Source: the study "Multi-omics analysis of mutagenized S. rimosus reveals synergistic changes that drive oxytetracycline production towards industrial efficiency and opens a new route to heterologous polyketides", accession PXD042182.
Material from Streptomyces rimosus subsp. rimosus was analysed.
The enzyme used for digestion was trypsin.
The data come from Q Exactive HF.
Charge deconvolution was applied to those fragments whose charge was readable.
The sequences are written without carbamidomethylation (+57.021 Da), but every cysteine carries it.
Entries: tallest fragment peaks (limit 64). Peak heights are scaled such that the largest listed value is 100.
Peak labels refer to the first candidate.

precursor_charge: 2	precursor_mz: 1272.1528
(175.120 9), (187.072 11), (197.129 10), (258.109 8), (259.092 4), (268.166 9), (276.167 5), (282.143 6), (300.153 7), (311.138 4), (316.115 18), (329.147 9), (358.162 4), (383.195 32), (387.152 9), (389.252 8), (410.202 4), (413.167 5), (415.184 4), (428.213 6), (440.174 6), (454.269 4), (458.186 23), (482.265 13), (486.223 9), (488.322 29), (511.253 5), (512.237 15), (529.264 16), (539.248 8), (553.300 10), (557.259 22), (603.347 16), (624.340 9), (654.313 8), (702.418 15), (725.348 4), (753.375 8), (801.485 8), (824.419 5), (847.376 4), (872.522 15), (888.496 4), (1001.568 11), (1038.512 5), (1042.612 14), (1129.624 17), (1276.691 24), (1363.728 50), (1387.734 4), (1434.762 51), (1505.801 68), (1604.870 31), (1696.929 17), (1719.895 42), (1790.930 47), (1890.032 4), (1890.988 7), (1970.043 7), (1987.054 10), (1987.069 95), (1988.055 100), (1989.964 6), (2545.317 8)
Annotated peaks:
* 175.12 = y1
* 276.17 = y2
* 389.25 = y3
* 488.32 = y4
* 603.35 = y5
* 702.42 = y6
* 801.49 = y7
* 872.52 = y8
* 1001.57 = y9
* 1129.62 = y10
* 1276.69 = y11
* 1363.73 = y12
* 1434.76 = y13
* 1505.80 = y14
* 1604.87 = y15
* 1719.90 = y16
* 1790.93 = y17
* 1987.05 = y19
* 329.15 = b4
* 458.19 = b5
* 557.26 = b6
* 654.31 = b7
* 753.38 = b8
* 824.42 = b9
* 1038.51 = b11
* 1970.04 = y19-NH3
* 311.14 = b4-H2O
* 440.17 = b5-H2O
* 539.25 = b6-H2O
* 529.26 = a6
* 187.07 = int(GE)
* 197.13 = int(VP)
* 258.11 = int(QE)
* 259.09 = int(EE)
* 268.17 = int(PVA)
* 316.12 = int(GEE)
* 358.16 = int(EEV)
* 383.20 = int(PVAD)
* 387.15 = int(AGEE)
* 415.18 = int(GEEV)
* 428.21 = int(QEAV)
* 482.27 = int(PVADV)
* 553.30 = int(PVADVA)
First choice: AAGEEVPVADVAASFQEAVVDVLTR
ID confidence: 99%
Molecular formula: C111H179N29O39 | Monoisotopic mass: 2542.2915 Da | Precursor mass error: -0.2 ppm | Explained intensity: 68% | Bond coverage: 21 of 24 | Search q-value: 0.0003 | Source protein: tRNA N6-adenosine threonylcarbamoyltransferase (tsaD2, A0ABY3Z3U0) | Neutral mass: 2542.291 Da | Order taken from the database: A1-E4